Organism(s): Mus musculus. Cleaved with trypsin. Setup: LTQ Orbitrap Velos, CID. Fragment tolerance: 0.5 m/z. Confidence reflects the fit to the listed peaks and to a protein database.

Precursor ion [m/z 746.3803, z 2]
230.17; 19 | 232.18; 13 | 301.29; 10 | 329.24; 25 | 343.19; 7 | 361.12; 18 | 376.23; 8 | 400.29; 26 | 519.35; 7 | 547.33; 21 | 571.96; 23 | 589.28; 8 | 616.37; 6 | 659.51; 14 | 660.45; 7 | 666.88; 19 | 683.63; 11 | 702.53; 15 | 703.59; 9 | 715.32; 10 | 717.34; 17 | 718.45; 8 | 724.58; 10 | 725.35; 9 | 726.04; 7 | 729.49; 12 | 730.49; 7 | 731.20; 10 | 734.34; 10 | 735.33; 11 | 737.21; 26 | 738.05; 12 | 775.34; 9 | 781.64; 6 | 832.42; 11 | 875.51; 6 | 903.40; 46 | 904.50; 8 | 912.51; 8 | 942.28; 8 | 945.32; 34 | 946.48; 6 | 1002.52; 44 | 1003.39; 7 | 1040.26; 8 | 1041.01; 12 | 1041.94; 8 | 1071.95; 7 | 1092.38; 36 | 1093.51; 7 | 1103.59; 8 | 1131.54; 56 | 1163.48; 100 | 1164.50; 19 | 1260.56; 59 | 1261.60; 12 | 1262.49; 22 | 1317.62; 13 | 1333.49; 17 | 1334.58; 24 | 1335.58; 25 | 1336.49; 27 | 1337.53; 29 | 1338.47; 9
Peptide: [TMT6plex]-VAFC[Nethylmaleimide]GAVEEGR 99%
Modified residues: a TMT 6/10/11-plex tag on the N-terminus and N-ethylmaleimide on C4; Formula: C62[13C]4H103N16[15N]O20S; Calculated monoisotopic mass: 1490.7391 Da; Error: +4.7 ppm; Intensity explained: 60%; Cleavages seen: 10 of 10; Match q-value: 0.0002; Source protein: Aldehyde dehydrogenase family 16 member A1 (Aldh16a1, Q571I9); Species: Mus musculus; Order not shown by the fragments: none
Ion assignments: y2 at 232.18, a1 at 301.29, b1 at 329.24, y3-18 at 343.19, y3 at 361.12, b2 at 400.29, a3 at 519.35, b3 at 547.33, y5 at 589.28, y7 at 717.34, y7 13C at 718.45, prec-18^2 at 737.21, b4 at 775.34, b5 at 832.42, a6 at 875.51, b6 at 903.40, b6 13C at 904.50, y8 at 945.32, y8 13C at 946.48, b7 at 1002.52, b7 13C at 1003.39, y9 at 1092.38, y9 13C at 1093.51, a8 at 1103.59, b8 at 1131.54, y10 at 1163.48, y10 13C at 1164.50, b9 at 1260.56, b9 13C at 1261.60, b10 at 1317.62